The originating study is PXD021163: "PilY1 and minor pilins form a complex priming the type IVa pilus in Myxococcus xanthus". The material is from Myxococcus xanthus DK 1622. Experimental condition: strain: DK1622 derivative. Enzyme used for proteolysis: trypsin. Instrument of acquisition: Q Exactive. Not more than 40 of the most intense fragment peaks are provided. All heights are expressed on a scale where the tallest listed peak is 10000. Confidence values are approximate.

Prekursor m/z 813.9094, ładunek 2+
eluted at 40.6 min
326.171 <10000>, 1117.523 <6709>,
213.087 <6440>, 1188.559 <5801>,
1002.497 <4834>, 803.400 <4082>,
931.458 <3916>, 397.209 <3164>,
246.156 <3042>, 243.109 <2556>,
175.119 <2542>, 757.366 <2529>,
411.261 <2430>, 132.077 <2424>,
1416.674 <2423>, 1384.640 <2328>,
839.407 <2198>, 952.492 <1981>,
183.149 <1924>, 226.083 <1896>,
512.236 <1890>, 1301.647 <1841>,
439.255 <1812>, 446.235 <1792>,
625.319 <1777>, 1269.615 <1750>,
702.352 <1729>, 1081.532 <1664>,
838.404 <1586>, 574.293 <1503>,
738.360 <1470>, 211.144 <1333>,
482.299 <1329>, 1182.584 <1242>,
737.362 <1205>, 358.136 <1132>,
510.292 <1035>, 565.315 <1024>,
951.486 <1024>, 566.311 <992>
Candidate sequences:
* LPDLADAQTQQAEAR, 99%
Molecular formula: C67H111N21O26 | Calculated mass: 1625.8009 Da | Precursor error: +2.0 ppm | Intensity explained: 74% | Backbone bonds with an ion: 13 of 14 | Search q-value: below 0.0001 | From protein: Lipoprotein (MXAN_3448, Q1D6S8) | Measured neutral mass: 1625.804 Da | Stretches of unproven order: A12-E13
Fragment ions: y1 = 175.119 | a2 = 183.149 | b2 = 211.144 | PD internal = 213.087 | y2 = 246.156 | b3 = 326.171 | PDLA internal = 397.209 | a4 = 411.261 | b4 = 439.255 | y4 = 446.235 | a5 = 482.299 | b5 = 510.292 | PDLAD internal = 512.236 | y5 = 574.293 | b6 = 625.319 | y6 = 702.352 | y14^2+ = 757.366 | y7 = 803.400 | y8 = 931.458 | y9 = 1002.497 | y10 = 1117.523 | y11 = 1188.559 | y12 = 1301.647 | y13 = 1416.674
Apparently also in the isolation window: NQDSTELTGDINYR [z=2] - b2 = 243.109 | b3 = 358.136 | y6 = 737.362 | y7 = 838.404 | y8 = 951.486